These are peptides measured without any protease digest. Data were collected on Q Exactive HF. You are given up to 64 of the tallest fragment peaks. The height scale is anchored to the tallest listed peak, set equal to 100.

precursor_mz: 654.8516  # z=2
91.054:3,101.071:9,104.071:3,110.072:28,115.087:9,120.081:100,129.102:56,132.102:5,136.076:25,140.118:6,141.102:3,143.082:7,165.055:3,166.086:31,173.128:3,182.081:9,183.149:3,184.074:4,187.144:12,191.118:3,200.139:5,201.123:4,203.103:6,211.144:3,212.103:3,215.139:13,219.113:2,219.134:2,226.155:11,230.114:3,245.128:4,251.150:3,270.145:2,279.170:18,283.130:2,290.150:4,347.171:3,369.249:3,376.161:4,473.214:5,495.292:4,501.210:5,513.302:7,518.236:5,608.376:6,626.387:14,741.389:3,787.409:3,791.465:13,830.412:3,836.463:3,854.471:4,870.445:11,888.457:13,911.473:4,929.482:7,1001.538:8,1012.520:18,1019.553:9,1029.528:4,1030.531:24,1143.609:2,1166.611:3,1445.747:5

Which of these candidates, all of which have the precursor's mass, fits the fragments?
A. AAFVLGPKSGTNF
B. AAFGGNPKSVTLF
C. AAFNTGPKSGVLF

The peptide is AAFGGNPKSVTLF (B). Compare the matched b and y ions: 6 for A, 13 for B and 9 for C.

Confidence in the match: 99%
Assignments:
F immonium	120.081
y1	166.086
b11	1030.531
b11-18	1012.520
y2	279.170
int. PKSVTL	626.387
int. TL	215.139
y7	791.465
int. TL-28	187.144
int. PK	226.155
y10	1019.553
a2	115.087
y10-18	1001.538
b2	143.082
int. PKSVT	513.302
b10	929.482
b6	518.236
b6-17	501.210
b3	290.150
int. FGGN	376.161
b10-18	911.473
int. VT	201.123
int. NP	212.103
b4	347.171
int. AF-28	191.118
int. VT-28	173.128
b9	830.412
y11	1166.611
int. AF	219.113
b12	1143.609